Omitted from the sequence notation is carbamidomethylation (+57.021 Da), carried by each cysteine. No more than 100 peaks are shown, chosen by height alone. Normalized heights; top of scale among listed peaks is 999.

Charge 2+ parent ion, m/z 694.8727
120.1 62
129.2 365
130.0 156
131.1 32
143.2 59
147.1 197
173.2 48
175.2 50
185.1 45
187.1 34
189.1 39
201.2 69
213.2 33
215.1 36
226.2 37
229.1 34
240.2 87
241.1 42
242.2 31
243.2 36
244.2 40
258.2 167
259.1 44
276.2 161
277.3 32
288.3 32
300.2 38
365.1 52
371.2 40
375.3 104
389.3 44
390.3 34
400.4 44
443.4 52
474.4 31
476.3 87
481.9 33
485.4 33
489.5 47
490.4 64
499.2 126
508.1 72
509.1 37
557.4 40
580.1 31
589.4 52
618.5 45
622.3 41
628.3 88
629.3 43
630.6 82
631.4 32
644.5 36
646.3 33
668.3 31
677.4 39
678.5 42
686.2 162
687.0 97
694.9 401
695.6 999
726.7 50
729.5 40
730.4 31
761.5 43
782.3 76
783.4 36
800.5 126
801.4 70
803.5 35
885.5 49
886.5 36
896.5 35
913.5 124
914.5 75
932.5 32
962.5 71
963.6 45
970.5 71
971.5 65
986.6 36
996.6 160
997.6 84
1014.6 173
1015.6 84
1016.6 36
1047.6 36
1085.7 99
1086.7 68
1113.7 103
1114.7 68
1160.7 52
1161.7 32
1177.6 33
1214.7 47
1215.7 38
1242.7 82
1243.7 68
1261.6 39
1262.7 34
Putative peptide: ENRLDTALTVEK
Match probability: 99%
Alternative assignments: nothing close
Chemical formula: C58H101N17O22
Share of listed intensity explained: 37%
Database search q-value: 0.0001
Neutral mass: 1387.731 Da
Order taken from the database: L4-D5, T6-A7
Peak assignments:
ion	m/z
y1-H2O	129.2
y1	147.1
b2-H2O	226.2
b2	244.2
y2-H2O	258.2
y2	276.2
y3	375.3
b3	400.4
y4	476.3
a4	485.4
y5	589.4
b5	628.3
b5 isotope	629.3
y11++	630.6
precursor-H2O++	686.2
y7	761.5
b7	800.5
b7 isotope	801.4
b8-NH3	896.5
b8	913.5
b8 isotope	914.5
b9-H2O	996.6
b9	1014.6
b9 isotope	1015.6
b10	1113.7
b10 isotope	1114.7
b11	1242.7
b11 isotope	1243.7

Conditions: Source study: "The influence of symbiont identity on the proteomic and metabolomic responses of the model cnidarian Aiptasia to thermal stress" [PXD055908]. Origin (species): Exaiptasia diaphana. Recorded for this sample: material: host tissue fraction (symbionts removed). Cleaved with trypsin. Fragmentation was carried out by HCD, with Orbitrap Fusion Lumos as the instrument. The fragment scans are low resolution (about ±0.5 m/z).